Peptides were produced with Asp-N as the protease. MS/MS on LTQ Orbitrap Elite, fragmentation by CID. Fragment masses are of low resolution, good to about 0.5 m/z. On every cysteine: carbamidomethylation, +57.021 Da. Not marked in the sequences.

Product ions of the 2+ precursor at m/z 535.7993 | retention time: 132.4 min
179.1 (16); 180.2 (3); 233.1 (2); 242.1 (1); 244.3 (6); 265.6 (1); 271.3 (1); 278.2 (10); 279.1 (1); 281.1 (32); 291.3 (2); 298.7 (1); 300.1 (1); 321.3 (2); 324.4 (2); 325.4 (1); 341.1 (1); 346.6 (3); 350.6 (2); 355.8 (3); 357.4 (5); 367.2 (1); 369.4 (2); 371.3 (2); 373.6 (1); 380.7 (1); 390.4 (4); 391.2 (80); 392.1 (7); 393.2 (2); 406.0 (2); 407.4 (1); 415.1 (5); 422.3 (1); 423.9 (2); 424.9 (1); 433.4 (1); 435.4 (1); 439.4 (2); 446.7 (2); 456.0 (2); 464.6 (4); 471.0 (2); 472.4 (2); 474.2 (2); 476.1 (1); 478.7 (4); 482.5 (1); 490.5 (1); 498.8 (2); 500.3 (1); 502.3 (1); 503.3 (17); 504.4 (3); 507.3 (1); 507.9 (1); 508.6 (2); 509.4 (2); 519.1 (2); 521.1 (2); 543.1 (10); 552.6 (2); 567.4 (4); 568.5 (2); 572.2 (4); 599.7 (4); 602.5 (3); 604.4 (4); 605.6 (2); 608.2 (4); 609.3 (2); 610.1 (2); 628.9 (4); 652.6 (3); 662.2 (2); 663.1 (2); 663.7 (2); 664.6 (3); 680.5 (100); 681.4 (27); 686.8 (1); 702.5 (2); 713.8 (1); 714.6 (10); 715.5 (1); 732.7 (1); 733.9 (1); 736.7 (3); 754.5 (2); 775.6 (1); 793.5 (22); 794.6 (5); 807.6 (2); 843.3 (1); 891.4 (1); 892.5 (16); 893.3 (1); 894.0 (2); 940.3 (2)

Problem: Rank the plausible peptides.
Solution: DQLPLILVC (0.99)

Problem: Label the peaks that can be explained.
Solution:
y1: 179.1
b2: 244.3
y2: 278.2
b3: 357.4
y3: 391.2
y3+i: 392.1
b5: 567.4
b6: 680.5
b6+i: 681.4
y6: 714.6
y6+i: 715.5
b7: 793.5
b7+i: 794.6
b8: 892.5
b8+i: 893.3

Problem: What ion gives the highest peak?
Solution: That's b6 at m/z 680.5, in other words the first 6 residues (DQLPLI), charge 1+.

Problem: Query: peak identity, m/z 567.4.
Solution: The peak at m/z 567.4 belongs to b5, i.e. the first 5 residues (DQLPL), charge 1+.

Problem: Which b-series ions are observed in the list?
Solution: b2, b3, b5, b6, b7 and b8.